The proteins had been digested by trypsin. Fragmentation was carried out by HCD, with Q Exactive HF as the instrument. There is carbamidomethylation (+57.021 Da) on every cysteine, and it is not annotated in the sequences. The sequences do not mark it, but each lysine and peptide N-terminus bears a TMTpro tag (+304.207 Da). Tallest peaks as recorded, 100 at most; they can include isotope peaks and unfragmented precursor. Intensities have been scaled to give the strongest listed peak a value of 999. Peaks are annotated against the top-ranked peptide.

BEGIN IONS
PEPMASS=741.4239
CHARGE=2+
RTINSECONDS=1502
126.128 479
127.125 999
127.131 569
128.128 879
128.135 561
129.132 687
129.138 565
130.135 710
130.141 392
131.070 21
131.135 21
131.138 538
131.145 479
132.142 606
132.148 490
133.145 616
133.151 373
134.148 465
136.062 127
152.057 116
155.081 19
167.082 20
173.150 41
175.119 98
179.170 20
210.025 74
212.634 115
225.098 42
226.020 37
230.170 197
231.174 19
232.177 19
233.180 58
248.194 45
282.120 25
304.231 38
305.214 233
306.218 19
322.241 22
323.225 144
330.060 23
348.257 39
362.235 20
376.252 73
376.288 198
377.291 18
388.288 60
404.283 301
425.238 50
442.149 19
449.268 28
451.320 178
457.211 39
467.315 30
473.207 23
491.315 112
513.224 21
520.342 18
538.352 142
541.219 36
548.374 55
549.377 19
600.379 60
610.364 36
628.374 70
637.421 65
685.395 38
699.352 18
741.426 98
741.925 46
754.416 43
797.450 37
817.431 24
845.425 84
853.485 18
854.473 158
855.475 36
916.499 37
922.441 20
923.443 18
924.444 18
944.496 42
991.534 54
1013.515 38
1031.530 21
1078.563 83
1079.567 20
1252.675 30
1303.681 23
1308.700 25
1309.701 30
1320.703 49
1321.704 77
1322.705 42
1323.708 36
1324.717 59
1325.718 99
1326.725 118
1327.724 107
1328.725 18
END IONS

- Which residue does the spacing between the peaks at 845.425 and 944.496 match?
  The interval measures 99.071 and matches valine (V), residue mass 99.068.

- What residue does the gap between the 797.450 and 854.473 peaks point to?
  Taking the difference yields 57.023, in agreement with glycine (G), residue mass 57.021.

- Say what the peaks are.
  {"451.320": "y1+", "538.352": "y2+", "637.421": "y3+", "797.450": "y4+", "854.473": "y5+", "991.534": "y6+", "1078.563": "y7+", "404.283": "b1+", "491.315": "b2+", "628.374": "b3+", "685.395": "b4+", "845.425": "b5+", "944.496": "b6+", "1031.530": "b7+", "520.342": "y2-H2O+", "610.364": "b3-H2O+", "1013.515": "b7-H2O+", "376.288": "a1+", "600.379": "a3+", "817.431": "a5+", "916.499": "a6+", "741.426": "prec++", "282.120": "int. SHG", "442.149": "int. SHGC", "305.214": "tag ion", "126.128": "tag reporter", "127.125": "tag reporter", "127.131": "tag reporter", "128.128": "tag reporter", "128.135": "tag reporter", "129.132": "tag reporter", "129.138": "tag reporter", "130.135": "tag reporter", "130.141": "tag reporter", "131.135": "tag reporter", "131.138": "tag reporter", "131.145": "tag reporter", "132.142": "tag reporter", "132.148": "tag reporter", "133.145": "tag reporter", "133.151": "tag reporter", "134.148": "tag reporter", "306.218": "tag ion iso1", "377.291": "a1+ iso1", "741.925": "prec++ iso1", "855.475": "y5+ iso1", "1079.567": "y7+ iso1"}

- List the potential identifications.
  VSHGCVSK
Probability: 0.99

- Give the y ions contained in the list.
  y1, y2, y3, y4, y5, y6 and y7.

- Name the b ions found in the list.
  b1, b2, b3, b4, b5, b6 and b7.